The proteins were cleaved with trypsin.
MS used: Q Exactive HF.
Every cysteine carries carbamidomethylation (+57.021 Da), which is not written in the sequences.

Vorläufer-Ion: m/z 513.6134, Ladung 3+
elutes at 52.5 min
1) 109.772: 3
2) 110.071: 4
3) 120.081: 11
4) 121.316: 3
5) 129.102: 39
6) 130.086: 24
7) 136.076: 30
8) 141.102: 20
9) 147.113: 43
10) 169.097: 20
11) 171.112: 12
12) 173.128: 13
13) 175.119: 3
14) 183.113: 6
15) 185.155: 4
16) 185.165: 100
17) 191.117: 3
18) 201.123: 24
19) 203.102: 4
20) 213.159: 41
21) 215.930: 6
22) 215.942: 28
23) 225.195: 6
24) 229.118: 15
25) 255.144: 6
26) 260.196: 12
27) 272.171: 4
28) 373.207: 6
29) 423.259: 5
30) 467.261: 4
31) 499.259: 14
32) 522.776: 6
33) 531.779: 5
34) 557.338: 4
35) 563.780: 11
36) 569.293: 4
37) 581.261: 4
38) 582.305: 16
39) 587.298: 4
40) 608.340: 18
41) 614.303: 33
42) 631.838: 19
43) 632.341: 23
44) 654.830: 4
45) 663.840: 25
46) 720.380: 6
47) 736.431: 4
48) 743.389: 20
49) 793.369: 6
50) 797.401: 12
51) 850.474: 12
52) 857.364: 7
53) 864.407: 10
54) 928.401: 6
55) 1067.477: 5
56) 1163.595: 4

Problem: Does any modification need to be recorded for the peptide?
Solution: Yes. Present: oxidation on M6.

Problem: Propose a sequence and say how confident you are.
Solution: VLVTEM[Oxidation]NKGQYIK
Probability: 99%

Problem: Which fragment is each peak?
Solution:
- y1-H2O, 129.102
- y1-NH3, 130.086
- Y immonium, 136.076
- y1, 147.113
- internal VT-CO, 173.128
- internal VT-H2O, 183.113
- a2, 185.165
- internal VT, 201.123
- b2, 213.159
- y2, 260.196
- y3, 423.259
- y8-CH4SO^2, 467.261
- y8^2, 499.259
- y9-CH4SO^2, 531.779
- y9^2, 563.780
- y10-CH4SO^2, 582.305
- y5, 608.340
- y10^2, 614.303
- y11-CH4SO^2, 631.838
- y11-CH4SO^2 iso1, 632.341
- y11-H2O^2, 654.830
- y11^2, 663.840
- y12^2, 720.380
- y6, 736.431
- y7, 850.474
- y10-CH4SO, 1163.595

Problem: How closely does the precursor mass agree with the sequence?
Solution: The error is +0.6 ppm, given a calculated m/z of 513.6131.

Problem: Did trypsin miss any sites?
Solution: The count is 1, after K8.

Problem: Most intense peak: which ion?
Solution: m/z 185.165 is due to a2, that is, the first 2 residues (VL), charge 1+, minus CO.

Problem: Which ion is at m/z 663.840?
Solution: m/z 663.840 represents y11^2, namely the last 11 residues (VTEMNKGQYIK), charge 2+.